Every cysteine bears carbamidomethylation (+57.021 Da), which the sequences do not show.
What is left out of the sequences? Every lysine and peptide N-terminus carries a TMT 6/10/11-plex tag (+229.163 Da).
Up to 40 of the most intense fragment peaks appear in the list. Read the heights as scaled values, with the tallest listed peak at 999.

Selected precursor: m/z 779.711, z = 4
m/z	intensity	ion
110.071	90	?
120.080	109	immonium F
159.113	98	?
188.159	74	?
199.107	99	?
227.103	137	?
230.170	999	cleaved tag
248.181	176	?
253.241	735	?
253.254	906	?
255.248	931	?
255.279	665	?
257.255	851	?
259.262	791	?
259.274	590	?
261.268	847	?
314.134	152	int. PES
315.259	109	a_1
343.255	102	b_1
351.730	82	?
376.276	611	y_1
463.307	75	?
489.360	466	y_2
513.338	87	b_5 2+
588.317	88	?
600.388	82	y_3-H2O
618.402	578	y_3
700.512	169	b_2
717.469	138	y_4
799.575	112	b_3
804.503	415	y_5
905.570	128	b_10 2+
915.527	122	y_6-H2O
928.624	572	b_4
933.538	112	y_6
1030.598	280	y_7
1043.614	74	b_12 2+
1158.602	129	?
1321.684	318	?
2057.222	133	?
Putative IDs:
  LKVEPPKGWSFEPESVELK (almost certain)
Modified residues: only the fixed ones | Calculated mass: 3114.8140 Da | Intensity explained: 41% | Cleavages seen: 13 of 18 | Organism: Mytilus galloprovincialis

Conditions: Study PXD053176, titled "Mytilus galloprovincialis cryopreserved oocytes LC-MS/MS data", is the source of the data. Species: Mytilus galloprovincialis. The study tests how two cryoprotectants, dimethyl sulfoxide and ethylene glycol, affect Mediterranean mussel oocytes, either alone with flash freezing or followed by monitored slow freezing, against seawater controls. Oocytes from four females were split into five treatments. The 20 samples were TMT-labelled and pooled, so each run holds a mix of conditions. Conditions of this sample: material: oocytes; multiplexed conditions: seawater control, DMSO 1.5 M, ethylene glycol 1.5 M, each cryoprotectant with flash freezing or monitored slow freezing; fraction: 7. Enzyme: trypsin. What were the spectra measured on? LTQ Orbitrap Elite.